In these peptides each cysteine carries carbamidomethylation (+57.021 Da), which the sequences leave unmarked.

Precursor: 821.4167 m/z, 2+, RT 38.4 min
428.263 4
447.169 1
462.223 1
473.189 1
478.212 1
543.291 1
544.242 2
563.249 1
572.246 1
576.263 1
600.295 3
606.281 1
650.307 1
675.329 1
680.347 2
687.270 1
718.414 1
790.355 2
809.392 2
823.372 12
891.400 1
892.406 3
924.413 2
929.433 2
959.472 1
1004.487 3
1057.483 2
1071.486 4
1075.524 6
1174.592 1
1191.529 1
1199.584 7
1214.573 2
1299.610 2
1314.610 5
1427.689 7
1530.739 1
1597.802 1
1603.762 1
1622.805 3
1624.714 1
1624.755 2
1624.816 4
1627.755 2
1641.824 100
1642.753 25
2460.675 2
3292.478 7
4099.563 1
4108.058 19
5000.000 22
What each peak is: {"428.263": "y4", "543.291": "y5", "600.295": "y10^2", "680.347": "y6", "718.414": "b6", "809.392": "y7", "924.413": "y8", "1071.486": "y9", "1199.584": "y10", "1214.573": "b10", "1314.610": "y11", "1427.689": "y12", "1641.824": "precursor"}
Candidate peptides:
  TLIDKFDEHDGPVR, probability 90%
Modifications: none; Error: +1.8 ppm; Bond coverage: 9 of 13; Neutral mass: 1640.819 Da; Residues whose order the peaks leave open: T1-L2, G11-R14

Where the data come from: The origin of the sample is Adineta vaga. Sample details: material: whole animal soluble protein extract. Enzyme used for proteolysis: trypsin. The mass spectrometer was timsTOF Pro.